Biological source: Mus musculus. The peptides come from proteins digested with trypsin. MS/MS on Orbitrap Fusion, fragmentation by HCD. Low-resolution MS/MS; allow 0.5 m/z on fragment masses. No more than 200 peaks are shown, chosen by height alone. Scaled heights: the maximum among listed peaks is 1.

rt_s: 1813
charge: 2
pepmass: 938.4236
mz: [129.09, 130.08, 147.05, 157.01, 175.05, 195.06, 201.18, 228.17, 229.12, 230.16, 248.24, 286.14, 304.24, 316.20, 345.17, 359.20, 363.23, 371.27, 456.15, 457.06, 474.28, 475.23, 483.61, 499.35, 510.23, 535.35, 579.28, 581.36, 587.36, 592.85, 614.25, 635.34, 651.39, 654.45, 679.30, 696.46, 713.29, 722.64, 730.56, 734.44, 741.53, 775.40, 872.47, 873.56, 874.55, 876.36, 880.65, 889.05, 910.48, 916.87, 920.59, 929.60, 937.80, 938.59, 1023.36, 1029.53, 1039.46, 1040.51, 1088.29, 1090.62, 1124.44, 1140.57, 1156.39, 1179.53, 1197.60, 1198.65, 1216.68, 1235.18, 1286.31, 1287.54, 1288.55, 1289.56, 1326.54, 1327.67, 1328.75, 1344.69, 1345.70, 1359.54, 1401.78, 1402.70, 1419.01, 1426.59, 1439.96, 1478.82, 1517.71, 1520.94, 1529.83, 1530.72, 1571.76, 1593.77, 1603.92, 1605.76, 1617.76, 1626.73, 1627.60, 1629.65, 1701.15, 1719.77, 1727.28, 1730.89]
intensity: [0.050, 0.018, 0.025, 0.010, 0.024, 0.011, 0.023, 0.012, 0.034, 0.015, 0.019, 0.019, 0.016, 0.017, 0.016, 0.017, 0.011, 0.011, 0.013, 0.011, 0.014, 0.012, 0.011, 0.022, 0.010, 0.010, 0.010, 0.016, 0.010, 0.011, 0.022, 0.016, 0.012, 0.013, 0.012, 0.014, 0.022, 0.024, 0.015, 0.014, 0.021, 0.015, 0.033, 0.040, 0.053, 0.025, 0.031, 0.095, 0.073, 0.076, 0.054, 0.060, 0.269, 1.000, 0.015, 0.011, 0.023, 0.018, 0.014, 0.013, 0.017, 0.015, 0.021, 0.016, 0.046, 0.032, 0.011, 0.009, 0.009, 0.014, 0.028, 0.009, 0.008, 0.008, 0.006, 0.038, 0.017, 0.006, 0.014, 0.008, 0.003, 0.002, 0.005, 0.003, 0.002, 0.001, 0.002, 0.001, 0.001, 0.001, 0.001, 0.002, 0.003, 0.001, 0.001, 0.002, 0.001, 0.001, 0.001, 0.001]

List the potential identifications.
#1 VESSEFGTYYVDHTNK [near certain]

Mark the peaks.
129.09 y1-H2O, 147.05 y1, 201.18 a2, 229.12 b2, 316.20 b3, 345.17 y3-NH3, 499.35 y4, 614.25 y5, 651.39 a6, 679.30 b6, 713.29 y6, 876.36 y7, 889.05 y15++, 929.60 prec-H2O++, 1039.46 y8, 1040.51 y8 isotope, 1140.57 y9, 1179.53 y10-H2O, 1197.60 y10, 1198.65 y10 isotope, 1326.54 y11-H2O, 1327.67 y11-NH3, 1328.75 y11-NH3 isotope, 1344.69 y11, 1345.70 y11 isotope, 1359.54 b12-H2O, 1629.65 y14-H2O

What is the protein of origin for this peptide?
Protein salvador homolog 1 (Sav1, Q8VEB2), residues 244 to 259.

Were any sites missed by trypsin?
None.